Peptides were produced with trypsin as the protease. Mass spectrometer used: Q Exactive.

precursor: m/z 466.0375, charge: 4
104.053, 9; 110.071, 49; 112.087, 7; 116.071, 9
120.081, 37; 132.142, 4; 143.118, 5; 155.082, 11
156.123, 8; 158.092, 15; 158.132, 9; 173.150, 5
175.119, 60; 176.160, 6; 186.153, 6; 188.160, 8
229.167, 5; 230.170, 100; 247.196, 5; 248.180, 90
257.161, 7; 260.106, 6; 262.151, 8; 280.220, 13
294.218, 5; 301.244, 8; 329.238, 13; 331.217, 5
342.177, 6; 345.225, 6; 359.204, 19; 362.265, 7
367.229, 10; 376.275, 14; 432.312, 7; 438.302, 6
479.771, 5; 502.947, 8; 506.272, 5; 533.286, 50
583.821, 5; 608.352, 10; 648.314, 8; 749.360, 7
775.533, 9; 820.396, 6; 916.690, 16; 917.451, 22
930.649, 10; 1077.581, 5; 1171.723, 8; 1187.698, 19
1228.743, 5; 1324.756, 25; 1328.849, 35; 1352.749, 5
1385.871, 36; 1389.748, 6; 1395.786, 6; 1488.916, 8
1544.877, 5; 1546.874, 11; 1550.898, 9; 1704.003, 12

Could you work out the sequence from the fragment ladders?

The precursor sits at m/z 466.0375 with charge 4+, so the neutral mass is 1860.121 Da.

y series | from C-terminus | start H2O + H+ (19.018):
y1 175.119: +156.101 = R
y3 345.225: +170.106 = a gap, perhaps A + V, or G + L/I
y5 533.286: +188.061 = a gap, perhaps G + M, or S + T
y6 648.314: +115.028 = D
y7 749.360: +101.046 = T
y8 820.396: +71.036 = A
y9 917.451: +97.055 = P
Spacing between the final y ion and MH+: 943.68 = a mass that would fit K(+229.16) + K(+229.16), after taking off the terminal +229.16

From the N-terminus, the b series, with one proton (1.007) as its origin:
b 1328.849: +1327.842 = a gap that this step does not resolve
b 1385.871: +57.022 = G

Between the cleavages of b 1385.871 and y 345.225, by the precursor mass: 131.04 = M

So far the sequence reads [943.68 Da]PATDGM[170.106 Da]R, with masses in place of the unread parts.

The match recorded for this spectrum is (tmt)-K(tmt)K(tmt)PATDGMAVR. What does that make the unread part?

- (tmt)-K(tmt)K(tmt): calculated 943.679, observed 943.68
- AV: calculated 170.106, observed 170.106
Whole peptide: calculated 1860.122 Da, measured 1860.121.

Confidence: 99%
Marked peaks:
| m/z | ion |
|---|---|
| 104.05 | imm(M) |
| 112.09 | imm(R-NH3) |
| 158.09 | y1-NH3 |
| 175.12 | y1 |
| 230.17 | cleaved tag |
| 257.16 | y2-NH3 |
| 260.11 | int. GMA |
| 294.22 | b1++ |
| 345.23 | y3 |
| 533.29 | y5 |
| 648.31 | y6 |
| 749.36 | y7 |
| 820.40 | y8 |
| 916.69 | a2 |
| 917.45 | y9 |
| 1328.85 | b6 |
| 1385.87 | b7 |